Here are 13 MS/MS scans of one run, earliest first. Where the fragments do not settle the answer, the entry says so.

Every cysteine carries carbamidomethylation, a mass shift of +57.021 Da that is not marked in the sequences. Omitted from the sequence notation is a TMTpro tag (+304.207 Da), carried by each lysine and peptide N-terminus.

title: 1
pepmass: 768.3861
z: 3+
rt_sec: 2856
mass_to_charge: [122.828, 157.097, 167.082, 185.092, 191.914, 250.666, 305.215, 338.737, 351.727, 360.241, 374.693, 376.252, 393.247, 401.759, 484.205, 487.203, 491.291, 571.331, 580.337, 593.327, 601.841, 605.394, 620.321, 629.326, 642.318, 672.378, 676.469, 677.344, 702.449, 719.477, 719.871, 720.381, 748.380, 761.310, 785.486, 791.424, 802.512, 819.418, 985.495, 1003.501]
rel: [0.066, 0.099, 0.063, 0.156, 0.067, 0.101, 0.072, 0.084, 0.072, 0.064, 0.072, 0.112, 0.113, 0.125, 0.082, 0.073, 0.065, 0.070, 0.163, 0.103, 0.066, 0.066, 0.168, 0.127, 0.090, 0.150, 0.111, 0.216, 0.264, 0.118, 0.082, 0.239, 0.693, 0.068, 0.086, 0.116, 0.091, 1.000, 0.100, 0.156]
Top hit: EADQAHGQSLSS[Phospho]SAVK
Confidence in the match: outside chance, 20%
Close rivals: EADQAHGQSLS[Phospho]SSAVK (outside chance, 20%); EADQAHGQSLSSS[Phospho]AVK (outside chance, 15%); EADQAHGQS[Phospho]LSSSAVK (outside chance, 5%)
The peaks do not settle the modification site.
Observed mass: 2302.136 Da
Annotation, assuming the first: tag ion 305.215 | b3 620.321 | a4 720.381 | b4 748.380 | a5 791.424 | b5 819.418

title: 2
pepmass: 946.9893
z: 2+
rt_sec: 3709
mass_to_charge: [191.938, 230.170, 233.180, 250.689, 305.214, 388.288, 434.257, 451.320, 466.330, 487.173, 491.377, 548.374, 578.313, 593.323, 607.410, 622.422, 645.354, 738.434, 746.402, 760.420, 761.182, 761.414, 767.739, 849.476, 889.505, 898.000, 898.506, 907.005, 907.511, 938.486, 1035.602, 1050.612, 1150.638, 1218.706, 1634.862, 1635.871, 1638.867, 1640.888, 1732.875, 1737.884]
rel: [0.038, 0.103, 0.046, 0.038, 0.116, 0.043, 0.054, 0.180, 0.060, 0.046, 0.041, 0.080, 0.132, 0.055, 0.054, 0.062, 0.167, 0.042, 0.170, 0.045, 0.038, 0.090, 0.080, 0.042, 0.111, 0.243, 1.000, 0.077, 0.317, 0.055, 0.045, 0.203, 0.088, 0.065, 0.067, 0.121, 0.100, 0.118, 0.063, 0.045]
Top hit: EAGT[Phospho]PSLDSEAK
Confidence in the match: probable, 85%
Close rivals: EAGTPS[Phospho]LDSEAK (outside chance, 5%)
The peaks do not settle the modification site.
Modified residues: phosphorylation on T4; Mass error: +11.4 ppm; Backbone bonds with an ion: 4 of 11; Observed mass: 1891.964 Da
Annotation, assuming the first: tag ion 305.214 | b1 434.257 | y1 451.320 | b4-98 645.354 | y4 738.434 | precursor-98^2+ 898.000 | y8 1150.638

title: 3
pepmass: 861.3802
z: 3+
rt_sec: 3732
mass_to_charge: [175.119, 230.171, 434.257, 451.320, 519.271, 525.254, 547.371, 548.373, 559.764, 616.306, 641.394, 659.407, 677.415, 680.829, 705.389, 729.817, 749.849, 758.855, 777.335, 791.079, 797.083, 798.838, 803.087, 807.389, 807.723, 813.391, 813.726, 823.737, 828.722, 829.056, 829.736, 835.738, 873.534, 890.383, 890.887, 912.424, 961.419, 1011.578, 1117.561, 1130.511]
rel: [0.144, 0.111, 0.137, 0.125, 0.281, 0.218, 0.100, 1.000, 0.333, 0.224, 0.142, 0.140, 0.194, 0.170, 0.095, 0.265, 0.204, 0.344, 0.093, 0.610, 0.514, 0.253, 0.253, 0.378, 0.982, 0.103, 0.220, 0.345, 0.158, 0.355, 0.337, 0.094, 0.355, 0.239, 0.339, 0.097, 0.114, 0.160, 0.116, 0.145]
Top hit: M[Oxidation]IAS[Phospho]PEGSETMREEDACLR
Confidence in the match: uncertain, 60%
Observed mass: 2581.119 Da
Annotation: y1 175.119 | y4 519.271 | b4-98 705.389 | y13^2+ 777.335 | precursor-98^3+ 828.722 | precursor-98^3+ isotope 829.056 | y15^2+ 890.383 | y15^2+ isotope 890.887

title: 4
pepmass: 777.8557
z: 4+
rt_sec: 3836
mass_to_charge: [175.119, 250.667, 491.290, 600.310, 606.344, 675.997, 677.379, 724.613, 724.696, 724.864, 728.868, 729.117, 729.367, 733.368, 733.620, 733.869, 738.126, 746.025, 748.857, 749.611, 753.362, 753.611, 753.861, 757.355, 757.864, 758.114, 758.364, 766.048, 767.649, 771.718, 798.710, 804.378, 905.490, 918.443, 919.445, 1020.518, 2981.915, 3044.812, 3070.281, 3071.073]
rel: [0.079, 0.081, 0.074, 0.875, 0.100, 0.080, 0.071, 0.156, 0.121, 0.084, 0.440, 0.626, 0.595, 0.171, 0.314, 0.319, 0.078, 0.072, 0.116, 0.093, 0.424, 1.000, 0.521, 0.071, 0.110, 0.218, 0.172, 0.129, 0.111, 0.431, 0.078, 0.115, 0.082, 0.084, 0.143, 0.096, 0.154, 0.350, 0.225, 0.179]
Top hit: SVDALDDINRPGSTES[Phospho]GRSS[Phospho]PPSSGR
Confidence in the match: outside chance, 10%
Close rivals: SVDALDDINRPGSTESGRS[Phospho]S[Phospho]PPSSGR (outside chance, 10%); SVDALDDINRPGS[Phospho]TESGRSS[Phospho]PPSSGR (outside chance, 10%); SVDALDDINRPGST[Phospho]ESGRSS[Phospho]PPSSGR (outside chance, 5%)
The peaks do not settle the modification site.
Observed mass: 3107.394 Da
Annotation, assuming the first: y1 175.119 | y6 600.310 | b3 606.344 | b4 677.379 | precursor-98^4+ 753.362 | precursor-98^4+ isotope 753.611 | precursor-98^4+ 2nd isotope 753.861 | b6 905.490 | b7 1020.518

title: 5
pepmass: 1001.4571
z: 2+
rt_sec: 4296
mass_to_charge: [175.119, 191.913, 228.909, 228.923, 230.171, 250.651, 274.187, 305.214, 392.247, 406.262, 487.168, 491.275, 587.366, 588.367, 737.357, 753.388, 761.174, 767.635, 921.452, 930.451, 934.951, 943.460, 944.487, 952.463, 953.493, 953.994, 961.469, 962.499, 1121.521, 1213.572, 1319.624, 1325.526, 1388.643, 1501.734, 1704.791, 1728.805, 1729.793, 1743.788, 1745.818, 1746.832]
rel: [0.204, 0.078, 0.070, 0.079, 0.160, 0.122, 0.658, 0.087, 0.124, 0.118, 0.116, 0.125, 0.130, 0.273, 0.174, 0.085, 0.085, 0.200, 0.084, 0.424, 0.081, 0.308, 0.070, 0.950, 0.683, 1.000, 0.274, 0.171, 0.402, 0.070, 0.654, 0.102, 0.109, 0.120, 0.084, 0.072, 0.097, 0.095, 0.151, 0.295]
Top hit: STS[Phospho]ETTEEAFSSSVR
Confidence in the match: uncertain, 55%
Close rivals: ST[Phospho]SETTEEAFSSSVR (outside chance, 30%)
The peaks do not settle the modification site.
Observed mass: 2000.900 Da
Annotation, assuming the first: y1 175.119 | y2 274.187 | tag ion 305.214 | b1 392.247 | y7 753.388 | precursor-98^2+ 952.463 | y11 1213.572

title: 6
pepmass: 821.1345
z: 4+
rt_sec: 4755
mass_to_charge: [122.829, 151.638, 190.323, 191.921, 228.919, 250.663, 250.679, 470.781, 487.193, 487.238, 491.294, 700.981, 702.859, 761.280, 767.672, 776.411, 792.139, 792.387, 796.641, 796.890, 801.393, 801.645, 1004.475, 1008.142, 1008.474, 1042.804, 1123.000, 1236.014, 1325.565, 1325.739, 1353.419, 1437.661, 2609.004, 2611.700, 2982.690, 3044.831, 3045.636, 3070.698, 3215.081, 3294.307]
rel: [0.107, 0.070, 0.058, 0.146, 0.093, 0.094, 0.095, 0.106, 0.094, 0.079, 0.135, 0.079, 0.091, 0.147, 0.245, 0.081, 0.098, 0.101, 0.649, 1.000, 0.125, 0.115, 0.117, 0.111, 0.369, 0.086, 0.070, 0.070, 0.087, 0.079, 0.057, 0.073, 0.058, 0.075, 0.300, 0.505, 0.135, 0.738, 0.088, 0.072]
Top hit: ENVEY[Phospho]IEREESDGEYDEFGRK
Confidence in the match: uncertain, 50%
Observed mass: 3280.509 Da
Annotation: y5^2+ 470.781 | y9^2+ 702.859 | b4 776.411 | precursor-98^4+ 796.641 | precursor-98^4+ isotope 796.890 | b17^2+ 1236.014

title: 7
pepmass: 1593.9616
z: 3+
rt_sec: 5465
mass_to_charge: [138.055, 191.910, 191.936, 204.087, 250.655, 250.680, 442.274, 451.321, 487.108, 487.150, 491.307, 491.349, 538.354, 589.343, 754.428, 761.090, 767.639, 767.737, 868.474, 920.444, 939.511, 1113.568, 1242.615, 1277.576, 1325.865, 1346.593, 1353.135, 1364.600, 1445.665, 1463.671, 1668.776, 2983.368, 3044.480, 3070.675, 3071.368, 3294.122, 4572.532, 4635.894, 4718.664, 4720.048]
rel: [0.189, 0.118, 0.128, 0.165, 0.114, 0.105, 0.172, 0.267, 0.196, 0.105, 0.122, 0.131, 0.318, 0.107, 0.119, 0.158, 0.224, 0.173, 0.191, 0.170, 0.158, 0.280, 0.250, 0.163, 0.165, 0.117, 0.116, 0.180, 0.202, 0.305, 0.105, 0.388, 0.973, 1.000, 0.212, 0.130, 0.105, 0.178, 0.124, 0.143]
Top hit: HFSEDNNESVPMECDS[Phospho]FCSDQNES[Phospho]EVESSANTDSK
Confidence in the match: uncertain, 40%
Close rivals: HFSEDNNESVPMECDSFCS[Phospho]DQNES[Phospho]EVESSANTDSK (outside chance, 35%); HFSEDNNESVPMECDS[Phospho]FCS[Phospho]DQNESEVESSANTDSK (outside chance, 15%)
The peaks do not settle the modification site.
Observed mass: 4778.863 Da
Annotation, assuming the first: b1 442.274 | y1 451.321 | y2 538.354 | b2 589.343 | y4 754.428 | y5 868.474 | b5 920.444 | y6 939.511 | y8 1113.568 | y9 1242.615 | b8 1277.576 | b9-18 1346.593 | b9 1364.600 | b10-18 1445.665 | b10 1463.671

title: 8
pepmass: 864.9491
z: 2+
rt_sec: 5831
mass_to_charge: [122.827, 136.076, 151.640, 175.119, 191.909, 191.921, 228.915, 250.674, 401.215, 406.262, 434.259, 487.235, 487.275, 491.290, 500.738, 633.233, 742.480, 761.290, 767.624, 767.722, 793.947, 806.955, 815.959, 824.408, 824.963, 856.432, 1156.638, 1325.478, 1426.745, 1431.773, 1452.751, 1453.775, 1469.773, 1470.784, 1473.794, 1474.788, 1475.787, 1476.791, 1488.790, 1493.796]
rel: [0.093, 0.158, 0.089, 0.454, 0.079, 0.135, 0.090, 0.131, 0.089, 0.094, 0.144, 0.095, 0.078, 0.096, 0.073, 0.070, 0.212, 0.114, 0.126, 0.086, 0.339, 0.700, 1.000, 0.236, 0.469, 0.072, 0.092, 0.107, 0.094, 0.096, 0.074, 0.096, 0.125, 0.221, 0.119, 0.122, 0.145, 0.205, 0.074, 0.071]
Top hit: TS[Phospho]GNQDEILVIR
Confidence in the match: probable, 90%
Modified residues: phosphorylation on S2; Mass error: +3.3 ppm; Backbone bonds with an ion: 4 of 11; Observed mass: 1727.884 Da
Annotation: y1 175.119 | b1 406.262 | y6 742.480 | precursor-98^2+ 815.959 | precursor-17^2+ 856.432 | y10 1156.638

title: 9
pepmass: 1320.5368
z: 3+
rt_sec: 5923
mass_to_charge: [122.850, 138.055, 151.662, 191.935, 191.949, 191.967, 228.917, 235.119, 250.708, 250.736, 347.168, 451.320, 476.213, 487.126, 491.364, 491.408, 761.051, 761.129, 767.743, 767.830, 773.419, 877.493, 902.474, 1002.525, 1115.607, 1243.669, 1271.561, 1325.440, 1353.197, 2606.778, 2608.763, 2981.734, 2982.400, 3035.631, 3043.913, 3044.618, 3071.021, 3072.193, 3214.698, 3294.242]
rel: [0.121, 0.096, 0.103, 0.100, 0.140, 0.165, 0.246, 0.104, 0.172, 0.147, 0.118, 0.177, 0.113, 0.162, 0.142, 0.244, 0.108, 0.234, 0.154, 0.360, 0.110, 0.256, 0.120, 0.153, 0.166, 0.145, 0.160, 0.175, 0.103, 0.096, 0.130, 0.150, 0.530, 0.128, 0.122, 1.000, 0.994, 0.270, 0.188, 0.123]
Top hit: unknown
Observed mass: 3958.589 Da

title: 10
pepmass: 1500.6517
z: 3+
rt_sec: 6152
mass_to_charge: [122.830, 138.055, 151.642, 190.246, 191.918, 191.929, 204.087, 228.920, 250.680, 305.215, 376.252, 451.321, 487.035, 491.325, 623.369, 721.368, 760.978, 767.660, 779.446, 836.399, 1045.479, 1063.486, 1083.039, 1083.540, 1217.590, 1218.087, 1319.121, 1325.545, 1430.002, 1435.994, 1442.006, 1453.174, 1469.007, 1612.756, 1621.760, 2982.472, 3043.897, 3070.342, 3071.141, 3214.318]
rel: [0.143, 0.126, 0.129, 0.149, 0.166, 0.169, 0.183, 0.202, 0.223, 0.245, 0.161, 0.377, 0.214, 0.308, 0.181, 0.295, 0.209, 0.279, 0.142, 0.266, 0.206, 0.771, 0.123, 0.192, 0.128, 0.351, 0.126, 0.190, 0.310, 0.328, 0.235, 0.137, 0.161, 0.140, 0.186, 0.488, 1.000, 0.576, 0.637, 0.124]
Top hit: ATEDDSAS[Phospho]PPGATS[Phospho]DAEPGDEERPGLQVDCVVCGDK
Confidence in the match: outside chance, 25%
Close rivals: ATEDDSAS[Phospho]PPGAT[Phospho]SDAEPGDEERPGLQVDCVVCGDK (outside chance, 10%); ATEDDS[Phospho]ASPPGATS[Phospho]DAEPGDEERPGLQVDCVVCGDK (outside chance, 10%); ATEDDS[Phospho]ASPPGAT[Phospho]SDAEPGDEERPGLQVDCVVCGDK (outside chance, 5%)
The peaks do not settle the modification site.
Observed mass: 4498.933 Da
Annotation, assuming the first: tag ion 305.215 | b1 376.252 | y1 451.321 | y3 623.369 | b4 721.368 | b5 836.399 | b8-98 1063.486 | y16^2+ 1083.039 | y16^2+ isotope 1083.540 | y19^2+ 1217.590 | y19^2+ isotope 1218.087 | y25-18 3070.342

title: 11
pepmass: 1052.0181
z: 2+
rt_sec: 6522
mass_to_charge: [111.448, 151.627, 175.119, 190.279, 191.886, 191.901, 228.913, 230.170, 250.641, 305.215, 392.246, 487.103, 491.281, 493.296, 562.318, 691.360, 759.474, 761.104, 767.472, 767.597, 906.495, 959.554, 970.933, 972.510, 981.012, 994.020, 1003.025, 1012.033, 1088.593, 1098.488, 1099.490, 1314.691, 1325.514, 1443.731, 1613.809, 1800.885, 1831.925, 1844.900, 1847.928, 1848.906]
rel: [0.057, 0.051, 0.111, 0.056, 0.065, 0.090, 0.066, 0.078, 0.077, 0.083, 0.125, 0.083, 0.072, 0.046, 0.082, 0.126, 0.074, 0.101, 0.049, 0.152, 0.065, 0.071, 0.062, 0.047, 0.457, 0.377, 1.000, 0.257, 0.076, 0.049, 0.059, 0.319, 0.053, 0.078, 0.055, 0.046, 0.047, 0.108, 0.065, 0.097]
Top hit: STS[Phospho]EPEEAELSLSLAR
Confidence in the match: secure, 98%
Modified residues: phosphorylation on S3; Mass error: +5.3 ppm; Backbone bonds with an ion: 8 of 15; Observed mass: 2102.022 Da
Annotation: y1 175.119 | tag ion 305.215 | b1 392.246 | b2 493.296 | b3-98 562.318 | b4-98 691.360 | y7 759.474 | y9 959.554 | precursor-98^2+ 1003.025 | y10 1088.593 | y12 1314.691 | y13 1443.731 | y15-98 1613.809

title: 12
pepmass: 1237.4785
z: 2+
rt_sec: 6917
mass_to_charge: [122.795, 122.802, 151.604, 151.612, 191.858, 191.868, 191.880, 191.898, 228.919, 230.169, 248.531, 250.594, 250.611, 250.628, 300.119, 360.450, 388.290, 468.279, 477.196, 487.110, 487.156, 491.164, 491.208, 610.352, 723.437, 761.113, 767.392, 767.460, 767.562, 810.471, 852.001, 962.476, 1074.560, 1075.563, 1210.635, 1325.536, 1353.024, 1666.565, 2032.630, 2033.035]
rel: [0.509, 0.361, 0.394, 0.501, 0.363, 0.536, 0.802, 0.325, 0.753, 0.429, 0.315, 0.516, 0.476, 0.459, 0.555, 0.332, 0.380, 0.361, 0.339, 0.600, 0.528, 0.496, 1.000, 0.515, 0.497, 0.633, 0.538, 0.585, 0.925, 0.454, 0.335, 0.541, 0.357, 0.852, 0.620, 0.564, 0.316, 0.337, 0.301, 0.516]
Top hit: YAALSVDGEDEDEGDDCT[Phospho]E
Confidence in the match: probable, 90%
Modified residues: phosphorylation on T18; Mass error: +4.0 ppm; Backbone bonds with an ion: 5 of 18; Observed mass: 2472.942 Da
Annotation: b1 468.279 | b3 610.352 | b4 723.437 | b5 810.471 | b9 1210.635

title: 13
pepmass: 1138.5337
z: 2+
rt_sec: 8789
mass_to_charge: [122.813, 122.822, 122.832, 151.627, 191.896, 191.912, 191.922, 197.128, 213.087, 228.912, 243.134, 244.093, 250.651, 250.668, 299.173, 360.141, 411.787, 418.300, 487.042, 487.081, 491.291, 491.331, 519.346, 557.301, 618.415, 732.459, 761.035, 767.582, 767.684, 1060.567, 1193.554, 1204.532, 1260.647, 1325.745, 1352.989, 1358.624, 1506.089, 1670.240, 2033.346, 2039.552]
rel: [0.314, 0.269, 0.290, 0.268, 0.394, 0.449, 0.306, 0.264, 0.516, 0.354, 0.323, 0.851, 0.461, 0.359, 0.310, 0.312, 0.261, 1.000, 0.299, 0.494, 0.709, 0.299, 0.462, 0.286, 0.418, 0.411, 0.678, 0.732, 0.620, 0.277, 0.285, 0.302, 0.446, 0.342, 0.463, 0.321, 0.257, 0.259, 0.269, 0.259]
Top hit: ITVNGDS[Phospho]SAETEELANEI
Confidence in the match: favoured, 65%
Close rivals: ITVNGDSS[Phospho]AETEELANEI (outside chance, 25%)
The peaks do not settle the modification site.
Observed mass: 2275.053 Da
Annotation, assuming the first: y2-18 243.134 | internal LAN 299.173 | internal ETE 360.141 | b1 418.300 | b2 519.346 | b3 618.415 | b4 732.459 | b8-98 1060.567 | b10-98 1260.647 | b10 1358.624

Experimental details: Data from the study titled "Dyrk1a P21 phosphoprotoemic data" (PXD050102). The sample under study is from Mus musculus. Proteolysis: trypsin. Precursors were fragmented using HCD; instrument: Orbitrap Fusion.